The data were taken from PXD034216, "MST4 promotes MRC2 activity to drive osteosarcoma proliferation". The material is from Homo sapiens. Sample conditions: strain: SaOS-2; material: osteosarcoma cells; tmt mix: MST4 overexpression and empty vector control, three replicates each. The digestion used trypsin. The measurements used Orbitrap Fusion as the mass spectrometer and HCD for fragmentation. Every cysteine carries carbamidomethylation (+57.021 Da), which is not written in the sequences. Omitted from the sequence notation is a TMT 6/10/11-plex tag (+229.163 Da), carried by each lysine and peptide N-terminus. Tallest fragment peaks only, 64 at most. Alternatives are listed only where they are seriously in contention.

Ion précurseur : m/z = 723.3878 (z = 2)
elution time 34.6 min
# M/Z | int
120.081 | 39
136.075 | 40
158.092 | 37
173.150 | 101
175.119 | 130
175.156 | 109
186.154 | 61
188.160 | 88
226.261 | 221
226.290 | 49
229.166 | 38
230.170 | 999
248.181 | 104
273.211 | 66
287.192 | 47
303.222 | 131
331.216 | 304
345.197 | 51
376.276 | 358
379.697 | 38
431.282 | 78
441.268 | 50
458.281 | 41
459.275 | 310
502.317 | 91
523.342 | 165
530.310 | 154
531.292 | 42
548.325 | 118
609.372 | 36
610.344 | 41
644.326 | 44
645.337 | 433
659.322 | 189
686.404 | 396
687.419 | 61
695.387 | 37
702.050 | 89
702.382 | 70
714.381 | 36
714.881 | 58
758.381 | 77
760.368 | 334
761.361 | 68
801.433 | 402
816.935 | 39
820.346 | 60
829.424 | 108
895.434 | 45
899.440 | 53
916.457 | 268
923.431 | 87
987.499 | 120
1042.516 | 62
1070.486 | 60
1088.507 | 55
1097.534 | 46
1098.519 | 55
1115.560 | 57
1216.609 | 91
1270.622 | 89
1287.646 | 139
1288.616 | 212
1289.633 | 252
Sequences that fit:
#1 TQAN[Deamidated]DYFK (very strong)
PTMs: deamidation on N4
Source protein: Serine/threonine-protein phosphatase 5 (PPP5C, P53041)
Residues: 33-40
Protein's organism: Homo sapiens
Precursor neutral mass: 1444.761 Da
Order not fixed by the main ion series: none
Ion assignments: 120.081 [imm(F)]; 136.075 [imm(Y)]; 230.170 [cleaved tag]; 303.222 [a_1]; 331.216 [b_1]; 376.276 [y_1]; 431.282 [a_2]; 441.268 [b_2-H2O]; 459.275 [b_2]; 502.317 [a_3]; 523.342 [y_2]; 530.310 [b_3]; 645.337 [b_4]; 686.404 [y_3]; 714.381 [prec-H2O²⁺]; 714.881 [prec-NH3²⁺]; 760.368 [b_5]; 801.433 [y_4]; 895.434 [a_6]; 899.440 [y_5-NH3]; 916.457 [y_5]; 923.431 [b_6]; 987.499 [y_6]; 1070.486 [b_7]; 1097.534 [y_7-H2O]; 1098.519 [y_7-NH3]; 1115.560 [y_7]